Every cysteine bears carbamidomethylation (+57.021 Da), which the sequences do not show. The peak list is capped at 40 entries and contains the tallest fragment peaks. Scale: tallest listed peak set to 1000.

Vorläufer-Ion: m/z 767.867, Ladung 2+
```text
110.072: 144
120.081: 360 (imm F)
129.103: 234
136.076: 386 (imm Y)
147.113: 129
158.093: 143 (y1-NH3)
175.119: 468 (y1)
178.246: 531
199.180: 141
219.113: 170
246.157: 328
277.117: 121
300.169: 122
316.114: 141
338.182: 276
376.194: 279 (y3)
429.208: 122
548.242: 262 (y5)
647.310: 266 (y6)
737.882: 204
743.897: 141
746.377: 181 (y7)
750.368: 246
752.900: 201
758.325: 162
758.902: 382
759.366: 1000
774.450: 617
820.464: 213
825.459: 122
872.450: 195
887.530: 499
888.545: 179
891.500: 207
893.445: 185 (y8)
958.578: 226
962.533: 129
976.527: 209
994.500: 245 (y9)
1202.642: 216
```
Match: YTFETFVVGN[+0.9840]SNR (80%); or YTFETFVVGNSN[+0.9840]R (15%)
Localization is not certain.
Observed mass: 1533.719 Da

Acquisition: The sample is from Moorella thermoacetica ATCC 39073. Experimental condition: strain: ATCC 39073. Enzyme used for proteolysis: trypsin. Which instrument and fragmentation? Orbitrap Fusion Lumos and HCD.